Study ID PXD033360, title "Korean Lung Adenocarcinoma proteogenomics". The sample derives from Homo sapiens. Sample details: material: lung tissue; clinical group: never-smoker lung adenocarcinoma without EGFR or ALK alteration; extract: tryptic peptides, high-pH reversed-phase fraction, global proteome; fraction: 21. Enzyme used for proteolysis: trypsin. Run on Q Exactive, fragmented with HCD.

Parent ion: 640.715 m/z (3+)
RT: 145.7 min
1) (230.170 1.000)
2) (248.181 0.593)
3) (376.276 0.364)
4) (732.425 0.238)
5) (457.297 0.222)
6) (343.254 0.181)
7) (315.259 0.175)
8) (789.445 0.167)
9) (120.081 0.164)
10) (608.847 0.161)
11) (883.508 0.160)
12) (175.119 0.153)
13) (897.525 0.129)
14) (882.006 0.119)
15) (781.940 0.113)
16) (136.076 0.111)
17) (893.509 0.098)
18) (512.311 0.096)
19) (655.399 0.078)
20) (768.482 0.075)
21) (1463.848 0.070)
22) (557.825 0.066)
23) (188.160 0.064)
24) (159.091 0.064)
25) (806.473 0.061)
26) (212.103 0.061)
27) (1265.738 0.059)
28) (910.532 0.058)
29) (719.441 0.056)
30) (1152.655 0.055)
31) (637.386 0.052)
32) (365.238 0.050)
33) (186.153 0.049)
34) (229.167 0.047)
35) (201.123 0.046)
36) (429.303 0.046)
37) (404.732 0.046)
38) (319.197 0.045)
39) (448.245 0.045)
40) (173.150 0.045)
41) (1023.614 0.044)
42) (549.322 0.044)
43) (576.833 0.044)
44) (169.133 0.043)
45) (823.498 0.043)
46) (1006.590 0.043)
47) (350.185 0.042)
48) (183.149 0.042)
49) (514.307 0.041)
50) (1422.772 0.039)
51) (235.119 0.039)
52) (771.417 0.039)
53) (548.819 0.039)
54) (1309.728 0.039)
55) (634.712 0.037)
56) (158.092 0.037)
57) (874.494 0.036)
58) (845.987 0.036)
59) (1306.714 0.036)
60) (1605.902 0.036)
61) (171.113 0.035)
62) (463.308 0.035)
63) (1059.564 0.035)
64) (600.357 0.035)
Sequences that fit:
1) (tmt)-INPTLELSSGFRK(tmt) | confident, 99%
PTMs: a TMT 6/10/11-plex tag on the N-terminus and a TMT 6/10/11-plex tag on K13 | Share of listed intensity explained: 59% | Species: Homo sapiens | Measured neutral mass: 1919.123 Da | Order not shown by the fragments: P3-T4, S9-R12
Peak annotations: 120.08: imm. F, 201.12: internal LS, 212.10: internal NP, 230.17: whole tag, 315.26: a1, 343.25: b1, 376.28: y1, 429.30: a2, 457.30: b2, 512.31: y7(2+), 576.83: y8(2+), 634.71: precursor-H2O(3+), 637.39: b4-H2O, 655.40: b4, 719.44: y4-NH3, 732.43: y11(2+), 768.48: b5, 789.45: y12(2+), 806.47: y5-NH3, 823.50: y5, 893.51: y6-NH3, 897.53: b6, 910.53: y6, 1006.59: y7-NH3, 1023.61: y7, 1152.66: y8, 1265.74: y9, 1463.85: y11